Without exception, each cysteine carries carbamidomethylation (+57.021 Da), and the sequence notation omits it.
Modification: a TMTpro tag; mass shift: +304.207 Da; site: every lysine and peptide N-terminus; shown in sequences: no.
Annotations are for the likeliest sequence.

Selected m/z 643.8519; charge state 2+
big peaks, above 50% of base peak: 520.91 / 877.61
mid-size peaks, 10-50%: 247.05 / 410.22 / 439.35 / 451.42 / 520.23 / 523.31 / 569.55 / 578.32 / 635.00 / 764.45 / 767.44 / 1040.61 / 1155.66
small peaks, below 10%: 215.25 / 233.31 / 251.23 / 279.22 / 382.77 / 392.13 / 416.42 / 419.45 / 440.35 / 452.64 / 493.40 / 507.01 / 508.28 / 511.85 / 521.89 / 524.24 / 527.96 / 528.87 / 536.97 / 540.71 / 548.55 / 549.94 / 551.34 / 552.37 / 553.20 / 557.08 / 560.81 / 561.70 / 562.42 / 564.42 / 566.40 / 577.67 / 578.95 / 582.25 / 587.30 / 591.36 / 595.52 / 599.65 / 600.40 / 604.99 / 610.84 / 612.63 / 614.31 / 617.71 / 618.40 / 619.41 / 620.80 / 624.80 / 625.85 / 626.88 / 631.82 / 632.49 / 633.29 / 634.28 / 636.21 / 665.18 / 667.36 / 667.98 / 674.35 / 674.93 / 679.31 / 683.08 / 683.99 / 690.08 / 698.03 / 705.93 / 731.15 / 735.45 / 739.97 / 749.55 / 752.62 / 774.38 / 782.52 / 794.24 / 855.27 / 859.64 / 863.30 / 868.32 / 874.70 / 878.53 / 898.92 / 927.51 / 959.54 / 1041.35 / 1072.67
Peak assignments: 247.05 y(2), 392.13 y(3)-H2O, 410.22 y(3), 520.23 b(2), 523.31 y(4), 524.24 y(4) M+1, 635.00 parent-H2O(2+), 764.45 b(4), 767.44 y(6), 877.61 b(5), 878.53 b(5) M+1, 1040.61 b(6), 1155.66 b(7)
Peptide call: NTPFLYDL
Estimated probability: 99%
Modified residues: only the fixed ones | Molecular formula: C55[13C]7H92N10[15N]2O17 | Precursor error: +1.1 ppm | Intensity explained: 34% | Bond coverage: 5 of 7 | Observed mass: 1285.689 Da | Specificity: one end was not made by the enzyme

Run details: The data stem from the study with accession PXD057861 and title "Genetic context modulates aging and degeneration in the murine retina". The biological material was derived from Mus musculus. Proteomics part of a multi-omics study of retinal aging across nine genetically diverse mouse strains (C57BL/6J, 129S1/SvImJ, NZO/HlLtJ, WSB/EiJ, CAST/EiJ, PWK/PhJ, NOD/ShiLtJ, A/J, BALB/cJ) at 4, 12 and 18+ months in both sexes. Retinal samples were randomized into TMTpro 16-plex multiplexes with a pooled carrier channel, so each run mixes strains and ages. Sample details: material: retina; mixed conditions: nine mouse strains at 4, 12 and 18 months, both sexes, plus pooled carrier channel. Protease: trypsin. Fragment spectra were generated by CID and measured on Orbitrap Eclipse. The fragment scans are low resolution (about ±0.5 m/z).